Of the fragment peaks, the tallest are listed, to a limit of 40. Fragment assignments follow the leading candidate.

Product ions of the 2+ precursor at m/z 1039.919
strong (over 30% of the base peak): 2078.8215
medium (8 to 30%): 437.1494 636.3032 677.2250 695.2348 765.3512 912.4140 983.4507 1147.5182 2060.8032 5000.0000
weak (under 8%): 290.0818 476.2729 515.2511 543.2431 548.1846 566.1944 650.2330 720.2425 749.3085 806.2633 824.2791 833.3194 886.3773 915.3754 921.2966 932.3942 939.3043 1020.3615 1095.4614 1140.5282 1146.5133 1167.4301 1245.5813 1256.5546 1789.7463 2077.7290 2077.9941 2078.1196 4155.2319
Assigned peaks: [(476.2729, "y4"), (636.3032, "y5"), (765.3512, "y6"), (912.4140, "y7"), (1140.5282, "y9"), (1789.7463, "y14"), (290.0818, "b2"), (437.1494, "b3"), (566.1944, "b4"), (695.2348, "b5"), (824.2791, "b6"), (939.3043, "b7"), (1167.4301, "b9"), (886.3773, "y14-H2O^2"), (548.1846, "b4-H2O"), (677.2250, "b5-H2O"), (806.2633, "b6-H2O"), (921.2966, "b7-H2O"), (1020.3615, "b8-H2O"), (2078.8215, "p")]
Top candidate: EC(cam)FEEEDVEFEC(cam)ELSK 99%
Bonds covered: 10 of 15 | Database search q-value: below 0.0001

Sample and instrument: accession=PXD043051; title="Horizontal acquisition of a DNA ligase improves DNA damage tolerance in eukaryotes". Species of origin: Adineta vaga. Recorded for this sample: material: whole animal soluble protein extract. The proteins underwent trypsin digestion. The mass spectrometer used for acquisition was timsTOF Pro.